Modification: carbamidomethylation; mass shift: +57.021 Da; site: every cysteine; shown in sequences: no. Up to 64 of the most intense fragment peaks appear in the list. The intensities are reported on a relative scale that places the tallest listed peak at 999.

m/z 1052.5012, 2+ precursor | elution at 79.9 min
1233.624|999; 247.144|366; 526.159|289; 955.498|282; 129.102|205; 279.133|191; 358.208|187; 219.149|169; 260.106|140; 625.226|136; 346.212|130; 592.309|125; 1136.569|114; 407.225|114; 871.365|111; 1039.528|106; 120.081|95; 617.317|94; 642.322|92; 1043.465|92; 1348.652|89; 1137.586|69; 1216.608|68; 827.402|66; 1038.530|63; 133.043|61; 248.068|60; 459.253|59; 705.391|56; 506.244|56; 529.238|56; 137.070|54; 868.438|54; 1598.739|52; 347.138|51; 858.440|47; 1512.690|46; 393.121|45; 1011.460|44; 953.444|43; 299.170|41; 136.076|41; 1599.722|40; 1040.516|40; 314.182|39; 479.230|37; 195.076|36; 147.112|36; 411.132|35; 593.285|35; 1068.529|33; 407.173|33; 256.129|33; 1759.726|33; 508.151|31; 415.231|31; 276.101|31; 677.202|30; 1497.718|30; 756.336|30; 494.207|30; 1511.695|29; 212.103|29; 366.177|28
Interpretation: FVVCSYDPPGNYIGQKPY
Chance of being right: 0.99
Molecular formula: C98H138N22O28S | Explained intensity: 68% | Protein: SCP domain-containing protein (AXG93_406s1220, A0A176VBE3) | Position in protein: 184-201 | Order not fixed by the main ion series: F1-V2, G10-Y12, G14-Q15, P17-Y18
What each peak is:
1233.624|999 = y11; 247.144|366 = b2; 526.159|289 = internal-CSYD; 955.498|282 = ?; 129.102|205 = ?; 279.133|191 = y2; 358.208|187 = ?; 219.149|169 = a2; 260.106|140 = internal-VC; 625.226|136 = ?; 346.212|130 = b3; 592.309|125 = y5; 1136.569|114 = y10; 407.225|114 = y3; 871.365|111 = b7; 1039.528|106 = y9; 120.081|95 = imm. F; 617.317|94 = y11++; 642.322|92 = internal-PPGNYI; 1043.465|92 = ?; 1348.652|89 = y12; 1137.586|69 = ?; 1216.608|68 = y11-NH3; 827.402|66 = ?; 1038.530|63 = ?; 133.043|61 = imm. C(cam); 248.068|60 = internal-CS; 459.253|59 = ?; 705.391|56 = y6; 506.244|56 = b4; 529.238|56 = internal-PPGNY; 137.070|54 = ?; 868.438|54 = ?; 1598.739|52 = y14; 347.138|51 = internal-VCS; 858.440|47 = ?; 1512.690|46 = b13; 393.121|45 = internal-CSY-H2O; 1011.460|44 = ?; 953.444|43 = b17-NH3++; 299.170|41 = internal-IGQ; 136.076|41 = imm. Y; 1599.722|40 = ?; 1040.516|40 = ?; 314.182|39 = internal-GQK; 479.230|37 = ?; 195.076|36 = ?; 147.112|36 = ?; 411.132|35 = internal-CSY; 593.285|35 = ?; 1068.529|33 = ?; 407.173|33 = ?; 256.129|33 = ?; 1759.726|33 = ?; 508.151|31 = ?; 415.231|31 = ?; 276.101|31 = ?; 677.202|30 = ?; 1497.718|30 = ?; 756.336|30 = b6; 494.207|30 = ?; 1511.695|29 = y13; 212.103|29 = ?; 366.177|28 = internal-PPGN

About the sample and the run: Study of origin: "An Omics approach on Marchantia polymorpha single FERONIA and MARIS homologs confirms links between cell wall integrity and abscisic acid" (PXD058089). Taxon: Marchantia polymorpha. Experimental condition: run type: fraction series; material: thallus with rhizoids; pooled conditions: Tak-1, Tak-2, Mpfer-1, Mpmri-1; extract: strong cation exchange fractionation; fraction: SCX fraction 6. Digestion: trypsin. Instrument: Q Exactive Plus; fragmentation: HCD.